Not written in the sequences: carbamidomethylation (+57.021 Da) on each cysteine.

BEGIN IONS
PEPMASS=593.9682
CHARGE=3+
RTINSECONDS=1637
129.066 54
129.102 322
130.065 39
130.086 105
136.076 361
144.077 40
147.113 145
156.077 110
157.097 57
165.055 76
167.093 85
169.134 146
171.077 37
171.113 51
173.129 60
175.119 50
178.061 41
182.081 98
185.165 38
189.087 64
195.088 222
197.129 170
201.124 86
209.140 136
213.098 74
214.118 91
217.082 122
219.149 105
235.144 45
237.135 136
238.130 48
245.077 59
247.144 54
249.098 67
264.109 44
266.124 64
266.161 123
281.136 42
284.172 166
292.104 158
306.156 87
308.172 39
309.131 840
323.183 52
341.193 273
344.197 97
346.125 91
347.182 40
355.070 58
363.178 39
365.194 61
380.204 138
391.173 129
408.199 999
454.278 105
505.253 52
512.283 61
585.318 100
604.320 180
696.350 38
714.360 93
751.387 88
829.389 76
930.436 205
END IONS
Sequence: (carb)-QHVPVFVTDEMIGHK
Posterior probability: 90%
Mods: carbamylation on the N-terminus; Calculated monoisotopic mass: 1778.8774 Da; Precursor error: +3.0 ppm; Intensity explained: 78%; Bond coverage: 13 of 14; Residues the ladder does not order: Q1-H2
Peak assignments: y1 +K at 147.113; y2 +H at 284.172; y3 +G at 341.193; y4 +I at 454.278; y5 +M at 585.318; y6 +E at 714.360; y7 +D at 829.389; y8 +T at 930.436; b2 +(carb)-QH at 309.131; b3 +V at 408.199; b4 +P at 505.253; b5 +V at 604.320; b6 +F at 751.387; y1-H2O at 129.102; y1-NH3 at 130.086; y2-H2O at 266.161; y3-H2O at 323.183; y6-H2O at 696.350; b2-NH3 at 292.104; b3-NH3 at 391.173; a1 at 144.077; a2 at 281.136; a3 at 380.204; int. GH-CO at 167.093; int. VP-CO at 169.134; int. IG at 171.113; int. VT-CO at 173.129; int. TD-CO at 189.087; int. GH at 195.088; int. VP at 197.129; int. VT at 201.124; int. HV-CO at 209.140; int. TD at 217.082; int. VF-CO at 219.149; int. HV at 237.135; int. DE at 245.077; int. VF at 247.144; int. IGH at 308.172; int. PVF at 344.197; int. TDE at 346.125

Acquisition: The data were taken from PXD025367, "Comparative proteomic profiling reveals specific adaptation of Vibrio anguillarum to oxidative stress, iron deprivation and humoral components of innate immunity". The sample under study is from Vibrio anguillarum. Cultures in LB with 2% salt (LBs20) at 25°C harvested at several OD600 values or grown in M9va with salmon serum; pellet and secretome separated, bead homogenization, TCA precipitation, trypsin digestion, nanoLC-MS/MS on Ultimate 3000 with Q Exactive. Digestion: trypsin. MS2 spectra: HCD, acquired on Q Exactive.